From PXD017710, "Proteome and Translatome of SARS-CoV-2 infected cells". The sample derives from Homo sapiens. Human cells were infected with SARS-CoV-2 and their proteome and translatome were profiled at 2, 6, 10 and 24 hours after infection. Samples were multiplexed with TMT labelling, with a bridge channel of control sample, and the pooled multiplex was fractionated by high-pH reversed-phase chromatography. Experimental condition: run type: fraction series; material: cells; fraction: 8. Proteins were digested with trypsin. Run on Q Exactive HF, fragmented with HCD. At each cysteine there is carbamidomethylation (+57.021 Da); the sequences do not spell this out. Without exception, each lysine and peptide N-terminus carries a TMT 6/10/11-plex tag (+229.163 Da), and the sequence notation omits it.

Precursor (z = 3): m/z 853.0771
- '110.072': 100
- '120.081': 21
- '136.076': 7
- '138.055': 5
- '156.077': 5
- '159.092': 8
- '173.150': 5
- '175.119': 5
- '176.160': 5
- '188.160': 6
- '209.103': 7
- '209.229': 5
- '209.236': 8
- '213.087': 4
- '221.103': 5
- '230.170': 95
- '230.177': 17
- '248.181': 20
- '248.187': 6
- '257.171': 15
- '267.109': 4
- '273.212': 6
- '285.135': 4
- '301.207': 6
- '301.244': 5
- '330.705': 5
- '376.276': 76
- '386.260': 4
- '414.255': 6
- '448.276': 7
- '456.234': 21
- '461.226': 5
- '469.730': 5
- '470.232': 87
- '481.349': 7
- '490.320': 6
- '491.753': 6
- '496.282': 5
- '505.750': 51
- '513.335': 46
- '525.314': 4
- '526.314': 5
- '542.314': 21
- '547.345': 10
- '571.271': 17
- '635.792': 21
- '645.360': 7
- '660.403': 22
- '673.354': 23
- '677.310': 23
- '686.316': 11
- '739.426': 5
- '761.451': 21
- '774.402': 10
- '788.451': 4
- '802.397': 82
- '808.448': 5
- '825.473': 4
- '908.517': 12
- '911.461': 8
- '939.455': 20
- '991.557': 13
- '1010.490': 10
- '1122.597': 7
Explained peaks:
376.28,y1 +K
513.34,y2 +H
257.17,y2^2
660.40,y3 +F
330.71,y3^2
761.45,y4 +T
908.52,y5 +F
414.26,b2 +PS
542.31,b3 +Q
673.35,b4 +M
802.40,b5 +E
939.46,b6 +H
470.23,b6^2
1010.49,b7 +A
505.75,b7^2
571.27,b8^2 +M
635.79,b9^2 +E
686.32,b10^2 +T
991.56,y6-CH4SO
1122.60,y7-CH4SO
461.23,b6-H2O^2
677.31,b10-H2O^2
386.26,a2
645.36,a4
774.40,a5
911.46,a6
209.10,int. HA
267.11,int. EH
285.14,int. FH
110.07,imm(H)
120.08,imm(F)
230.17,intact tag
Potential peptides:
- PSQMEHAMETMM(ox)FTFHK [toss-up]
- PSQMEHAMETM(ox)MFTFHK [toss-up]
Localization is not certain.
Protein's organism: Homo sapiens